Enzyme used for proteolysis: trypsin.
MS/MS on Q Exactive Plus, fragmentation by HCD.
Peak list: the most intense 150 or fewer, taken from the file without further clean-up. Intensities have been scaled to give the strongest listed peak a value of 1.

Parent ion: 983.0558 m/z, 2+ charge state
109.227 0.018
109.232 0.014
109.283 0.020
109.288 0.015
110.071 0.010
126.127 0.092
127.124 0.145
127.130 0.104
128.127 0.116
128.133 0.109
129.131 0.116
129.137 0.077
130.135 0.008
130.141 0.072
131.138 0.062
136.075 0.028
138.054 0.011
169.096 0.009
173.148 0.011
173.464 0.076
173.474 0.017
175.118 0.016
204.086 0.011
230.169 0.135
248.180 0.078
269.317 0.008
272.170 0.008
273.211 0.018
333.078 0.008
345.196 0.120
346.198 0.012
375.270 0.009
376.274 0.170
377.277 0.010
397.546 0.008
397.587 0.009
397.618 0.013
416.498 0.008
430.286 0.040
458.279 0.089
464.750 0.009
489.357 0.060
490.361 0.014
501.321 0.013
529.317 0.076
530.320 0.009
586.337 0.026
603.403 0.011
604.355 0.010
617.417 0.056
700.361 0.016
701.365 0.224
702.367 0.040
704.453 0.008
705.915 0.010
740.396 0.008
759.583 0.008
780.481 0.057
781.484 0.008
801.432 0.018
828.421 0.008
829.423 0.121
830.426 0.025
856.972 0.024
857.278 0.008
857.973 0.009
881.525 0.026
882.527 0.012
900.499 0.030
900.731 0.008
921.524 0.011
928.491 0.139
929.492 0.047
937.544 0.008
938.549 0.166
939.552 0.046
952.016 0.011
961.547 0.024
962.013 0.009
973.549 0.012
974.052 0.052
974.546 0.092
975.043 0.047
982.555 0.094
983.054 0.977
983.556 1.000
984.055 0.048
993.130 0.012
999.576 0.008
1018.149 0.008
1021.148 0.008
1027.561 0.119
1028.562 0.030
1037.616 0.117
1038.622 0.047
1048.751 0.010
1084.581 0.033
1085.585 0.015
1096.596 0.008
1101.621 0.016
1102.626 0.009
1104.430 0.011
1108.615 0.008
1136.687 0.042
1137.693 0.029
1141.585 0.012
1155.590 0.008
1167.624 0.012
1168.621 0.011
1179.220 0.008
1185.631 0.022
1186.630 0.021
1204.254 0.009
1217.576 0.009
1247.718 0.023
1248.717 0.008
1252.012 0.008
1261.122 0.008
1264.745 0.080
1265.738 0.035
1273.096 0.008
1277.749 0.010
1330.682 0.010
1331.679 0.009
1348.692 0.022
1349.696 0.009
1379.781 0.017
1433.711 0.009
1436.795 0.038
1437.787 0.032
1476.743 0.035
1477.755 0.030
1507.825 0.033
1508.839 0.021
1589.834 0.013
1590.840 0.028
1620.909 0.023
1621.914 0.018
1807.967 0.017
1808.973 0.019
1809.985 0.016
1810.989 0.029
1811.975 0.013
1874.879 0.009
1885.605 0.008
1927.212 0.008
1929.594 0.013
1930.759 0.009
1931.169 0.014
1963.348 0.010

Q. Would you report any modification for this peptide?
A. Reportable modification: yes; a TMT 6/10/11-plex tag on the N-terminus and a TMT 6/10/11-plex tag on K14.

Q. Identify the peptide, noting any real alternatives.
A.
1. (tmt)-DIAGDQVVGTYQIK(tmt) [0.99]

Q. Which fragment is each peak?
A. {"376.274": "y1", "489.357": "y2", "617.417": "y3", "780.481": "y4", "881.525": "y5", "938.549": "y6", "1037.616": "y7", "1136.687": "y8", "1264.745": "y9", "1379.781": "y10", "1436.795": "y11", "1507.825": "y12", "1620.909": "y13", "345.196": "b1", "458.279": "b2", "529.317": "b3", "586.337": "b4", "701.365": "b5", "829.423": "b6", "928.491": "b7", "1027.561": "b8", "1084.581": "b9", "1185.631": "b10", "1348.692": "b11", "1476.743": "b12", "1589.834": "b13", "921.524": "y6-NH3", "1247.718": "y9-NH3", "1167.624": "b10-H2O", "1330.682": "b11-H2O", "430.286": "a2", "501.321": "a3", "801.432": "a6", "900.499": "a7", "974.052": "parent-H2O(2+)", "974.546": "parent-NH3(2+)", "983.054": "parent(2+)", "136.075": "immonium Y", "230.169": "intact tag", "126.127": "reporter ion", "127.124": "reporter ion", "127.130": "reporter ion", "128.127": "reporter ion", "128.133": "reporter ion", "129.131": "reporter ion", "129.137": "reporter ion", "130.135": "reporter ion", "130.141": "reporter ion", "131.138": "reporter ion", "346.198": "b1 13C", "377.277": "y1 13C", "490.361": "y2 13C", "530.320": "b3 13C", "702.367": "b5 13C", "781.484": "y4 13C", "830.426": "b6 13C", "882.527": "y5 13C", "929.492": "b7 13C", "939.552": "y6 13C", "975.043": "parent-NH3(2+) 13C", "983.556": "parent(2+) 13C", "984.055": "parent(2+) 13C2", "1028.562": "b8 13C", "1038.622": "y7 13C", "1085.585": "b9 13C", "1137.693": "y8 13C", "1168.621": "b10-H2O 13C", "1186.630": "b10 13C", "1248.717": "y9-NH3 13C", "1265.738": "y9 13C", "1331.679": "b11-H2O 13C", "1349.696": "b11 13C", "1437.787": "y11 13C", "1477.755": "b12 13C", "1508.839": "y12 13C", "1621.914": "y13 13C"}

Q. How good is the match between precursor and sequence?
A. The theoretical value, m/z 983.0565, yields a relative error of -0.7 ppm.

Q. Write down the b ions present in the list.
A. b1, b2, b3, b4, b5, b6, b7, b8, b9, b10, b11, b12 and b13.